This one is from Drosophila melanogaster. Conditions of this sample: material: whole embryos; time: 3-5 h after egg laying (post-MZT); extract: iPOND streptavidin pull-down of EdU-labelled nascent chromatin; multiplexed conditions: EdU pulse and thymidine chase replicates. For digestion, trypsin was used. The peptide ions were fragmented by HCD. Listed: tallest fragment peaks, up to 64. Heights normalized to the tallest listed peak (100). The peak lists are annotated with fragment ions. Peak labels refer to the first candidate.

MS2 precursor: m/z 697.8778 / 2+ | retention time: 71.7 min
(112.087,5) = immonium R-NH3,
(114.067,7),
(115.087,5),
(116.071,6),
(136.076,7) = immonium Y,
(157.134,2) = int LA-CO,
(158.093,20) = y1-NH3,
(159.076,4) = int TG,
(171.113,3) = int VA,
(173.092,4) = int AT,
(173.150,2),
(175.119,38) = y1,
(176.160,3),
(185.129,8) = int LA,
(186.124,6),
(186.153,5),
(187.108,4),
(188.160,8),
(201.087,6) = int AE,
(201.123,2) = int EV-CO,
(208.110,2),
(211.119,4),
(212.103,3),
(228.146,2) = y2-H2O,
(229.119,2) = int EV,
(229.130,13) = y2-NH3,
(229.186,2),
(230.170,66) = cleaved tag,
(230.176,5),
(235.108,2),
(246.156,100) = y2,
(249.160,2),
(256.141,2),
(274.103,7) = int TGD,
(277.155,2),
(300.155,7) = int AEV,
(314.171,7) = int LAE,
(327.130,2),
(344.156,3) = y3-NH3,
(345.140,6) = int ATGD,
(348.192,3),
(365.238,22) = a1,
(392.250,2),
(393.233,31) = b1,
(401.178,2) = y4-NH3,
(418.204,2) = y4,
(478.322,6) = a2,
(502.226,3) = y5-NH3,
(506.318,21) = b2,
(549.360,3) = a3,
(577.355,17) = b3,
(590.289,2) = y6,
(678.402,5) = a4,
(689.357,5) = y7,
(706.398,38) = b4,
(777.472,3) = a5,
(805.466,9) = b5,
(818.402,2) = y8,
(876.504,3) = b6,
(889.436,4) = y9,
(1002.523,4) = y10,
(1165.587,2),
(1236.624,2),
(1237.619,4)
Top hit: [TMT6plex]-YLAEVATGDAR
Probability correct: 0.99
Next best: none
Monoisotopic mass: 1393.7404 Da
Precursor error: +0.4 ppm
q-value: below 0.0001
From protein: 14-3-3 protein zeta (14-3-3zeta, P29310)
Observed mass: 1393.741 Da